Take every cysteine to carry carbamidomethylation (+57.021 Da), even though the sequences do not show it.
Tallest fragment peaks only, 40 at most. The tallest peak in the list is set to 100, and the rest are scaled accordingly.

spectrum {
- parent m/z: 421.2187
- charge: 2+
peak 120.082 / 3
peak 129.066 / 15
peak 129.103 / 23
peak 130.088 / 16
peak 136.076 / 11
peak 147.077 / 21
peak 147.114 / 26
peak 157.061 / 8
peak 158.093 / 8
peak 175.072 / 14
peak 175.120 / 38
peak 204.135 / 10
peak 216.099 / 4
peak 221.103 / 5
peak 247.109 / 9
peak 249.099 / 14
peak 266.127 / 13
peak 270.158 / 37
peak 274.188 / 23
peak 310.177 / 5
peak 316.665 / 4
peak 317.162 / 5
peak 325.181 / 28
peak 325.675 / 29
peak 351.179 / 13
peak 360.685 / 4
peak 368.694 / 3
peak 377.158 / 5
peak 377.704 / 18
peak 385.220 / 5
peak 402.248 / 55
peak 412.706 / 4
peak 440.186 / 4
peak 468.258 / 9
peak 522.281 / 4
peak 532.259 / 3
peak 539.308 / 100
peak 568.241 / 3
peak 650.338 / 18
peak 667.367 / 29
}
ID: SSQHQVR
Assignment confidence: 99%
Chemical formula: C33H56N14O12
Share of listed intensity explained: 67%
Bonds covered: 6 of 6
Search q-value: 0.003
Explained peaks:
  539.308 y4+
  402.248 y3+
  175.120 y1+
  270.158 y4++
  667.367 y5+
  325.675 y5-NH3++
  274.188 y2+
  147.077 a2+
  650.338 y5-NH3+
  377.704 y6++
  175.072 b2+
  266.127 internal QH
  157.061 b2-H2O+
  158.093 y1-NH3+
  385.220 y3-NH3+
  522.281 y4-NH3+
  412.706 p-NH3++
  440.186 b4+
  216.099 internal SQ
  368.694 y6-H2O++

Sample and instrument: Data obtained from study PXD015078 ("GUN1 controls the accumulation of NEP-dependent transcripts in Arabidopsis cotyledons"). The sample under study is from Arabidopsis thaliana. Sample details: strain: Col-0; genotype: wild type; material: seedlings (cotyledons); treatment: none (no lincomycin); time: 6 days after sowing; extract: soluble protein fraction. The peptides come from proteins digested with trypsin. Recorded on Q Exactive.